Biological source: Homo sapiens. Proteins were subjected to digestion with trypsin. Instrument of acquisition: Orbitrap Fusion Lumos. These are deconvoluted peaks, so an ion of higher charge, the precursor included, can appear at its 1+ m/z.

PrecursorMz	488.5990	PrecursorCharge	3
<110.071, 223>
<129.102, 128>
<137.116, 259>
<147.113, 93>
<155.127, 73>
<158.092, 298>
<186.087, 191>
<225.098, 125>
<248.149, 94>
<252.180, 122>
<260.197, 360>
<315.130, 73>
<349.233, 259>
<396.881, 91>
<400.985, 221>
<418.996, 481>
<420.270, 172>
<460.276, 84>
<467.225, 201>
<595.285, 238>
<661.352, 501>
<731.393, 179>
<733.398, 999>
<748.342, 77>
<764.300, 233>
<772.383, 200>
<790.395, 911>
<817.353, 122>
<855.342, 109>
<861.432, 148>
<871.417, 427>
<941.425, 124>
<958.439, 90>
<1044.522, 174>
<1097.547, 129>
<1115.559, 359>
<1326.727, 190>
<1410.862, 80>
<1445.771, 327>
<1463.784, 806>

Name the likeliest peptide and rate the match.
HSLEQK(+8)PTDAPPK(+8)
ID confidence: secure, 99%
Not ruled out: none found

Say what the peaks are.
  110.071 immonium H
  137.116 y1-H2O+
  155.127 y1+
  225.098 b2+
  252.180 y2+
  349.233 y3+
  420.270 y4+
  467.225 b4+
  595.285 b5+
  731.393 b6+
  733.398 y7+
  1044.522 b9+
  1097.547 b10-H2O+
  1115.559 b10+
  1326.727 y12+
  1463.784 p+

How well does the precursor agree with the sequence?
That is an error of +0.1 ppm, since the calculated m/z is 488.5990.

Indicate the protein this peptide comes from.
HLA class II histocompatibility antigen gamma chain (CD74, P04233), residues 196 to 208.

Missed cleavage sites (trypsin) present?
It has none.

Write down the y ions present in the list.
y1, y2, y3, y4, y7 and y12.